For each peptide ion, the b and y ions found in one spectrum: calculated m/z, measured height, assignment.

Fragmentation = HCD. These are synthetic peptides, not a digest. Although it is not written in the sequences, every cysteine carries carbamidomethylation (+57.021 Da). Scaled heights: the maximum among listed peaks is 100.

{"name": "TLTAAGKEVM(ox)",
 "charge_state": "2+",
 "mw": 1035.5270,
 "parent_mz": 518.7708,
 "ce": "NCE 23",
 "moz": [166.053, 215.139, 265.122, 316.187, 361.181, 387.224, 411.705, 458.261, 468.247, 522.259, 579.281, 650.318, 721.355, 772.420, 822.403, 871.488],
 "rel_int": [26, 54, 2, 16, 1, 6, 32, 9, 3, 2, 39, 46, 37, 3, 100, 15],
 "annotation": ["y(1)", "b(2)", "y(2)", "b(3)", "y(7)(2+)", "b(4)", "y(8)(2+)", "b(5)", "y(9)(2+)", "y(4)", "y(5)", "y(6)", "y(7)", "b(8)", "y(8)", "b(9)"]}

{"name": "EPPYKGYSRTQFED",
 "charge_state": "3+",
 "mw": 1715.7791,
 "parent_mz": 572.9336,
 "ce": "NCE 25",
 "moz": [134.045, 227.103, 263.087, 410.156, 590.293, 615.314, 615.791, 654.323, 697.323, 727.857, 745.849, 792.378, 794.376, 882.395, 1102.480],
 "rel_int": [100, 4, 16, 9, 4, 14, 11, 7, 7, 13, 83, 6, 3, 3, 1],
 "annotation": ["y(1)", "b(2)", "y(2)", "y(3)", "b(10)(2+)", "b(5)", "y(10)(2+)", "b(11)(2+)", "y(11)(2+)", "b(12)(2+)", "y(12)(2+)", "b(13)(2+)", "y(13)(2+)", "y(7)", "y(9)"]}

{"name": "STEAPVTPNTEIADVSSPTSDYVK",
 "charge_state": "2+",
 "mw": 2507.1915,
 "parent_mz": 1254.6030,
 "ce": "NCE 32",
 "moz": [147.113, 189.087, 246.181, 318.130, 389.167, 409.245, 486.219, 524.271, 585.288, 611.304, 686.336, 691.346, 712.351, 783.388, 809.404, 896.436, 897.431, 911.939, 962.463, 983.468, 998.479, 1060.523, 1082.536, 1096.042, 1127.521, 1197.563, 1240.606, 1268.600, 1311.643, 1381.685, 1510.727, 1611.775, 1612.770, 1725.818, 1822.870, 1923.918],
 "rel_int": [15, 37, 14, 58, 59, 27, 28, 12, 24, 21, 41, 2, 5, 2, 100, 50, 36, 17, 12, 86, 3, 14, 46, 2, 2, 32, 2, 52, 2, 24, 12, 8, 15, 2, 55, 8],
 "annotation": ["y(1)", "b(2)", "y(2)", "b(3)", "b(4)", "y(3)", "b(5)", "y(4)", "b(6)", "y(5)", "b(7)", "y(13)(2+)", "y(6)", "b(8)", "y(7)", "y(8)", "b(9)", "y(17)(2+)", "y(18)(2+)", "y(9)", "b(10)", "y(20)(2+)", "y(10)", "y(21)(2+)", "b(11)", "y(11)", "b(12)", "y(12)", "b(13)", "y(13)", "y(14)", "y(15)", "b(16)", "y(16)", "y(17)", "y(18)"]}

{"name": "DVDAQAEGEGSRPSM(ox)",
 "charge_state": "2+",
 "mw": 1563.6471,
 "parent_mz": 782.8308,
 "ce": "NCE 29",
 "moz": [166.053, 215.103, 253.085, 330.130, 350.138, 401.167, 506.239, 529.225, 582.751, 593.271, 600.262, 618.270, 650.293, 675.783, 729.305, 779.335, 786.326, 836.357, 915.369, 965.399, 1036.436, 1059.422, 1164.495, 1215.524, 1235.532, 1350.559],
 "rel_int": [8, 30, 6, 74, 57, 50, 18, 25, 10, 13, 36, 9, 65, 3, 15, 18, 4, 100, 5, 70, 92, 1, 24, 22, 6, 4],
 "annotation": ["y(1)", "b(2)", "y(2)", "b(3)", "y(3)", "b(4)", "y(4)", "b(5)", "y(11)(2+)", "y(5)", "b(6)", "y(12)(2+)", "y(6)", "y(13)(2+)", "b(7)", "y(7)", "b(8)", "y(8)", "b(9)", "y(9)", "y(10)", "b(11)", "y(11)", "b(12)", "y(12)", "y(13)"]}

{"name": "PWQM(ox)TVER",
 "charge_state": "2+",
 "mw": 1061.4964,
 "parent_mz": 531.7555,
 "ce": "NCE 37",
 "moz": [175.119, 284.139, 304.162, 403.230, 412.198, 483.229, 504.278, 651.313, 779.372, 965.451],
 "rel_int": [74, 100, 19, 24, 19, 2, 43, 38, 64, 36],
 "annotation": ["y(1)", "b(2)", "y(2)", "y(3)", "b(3)", "y(7)(2+)", "y(4)", "y(5)", "y(6)", "y(7)"]}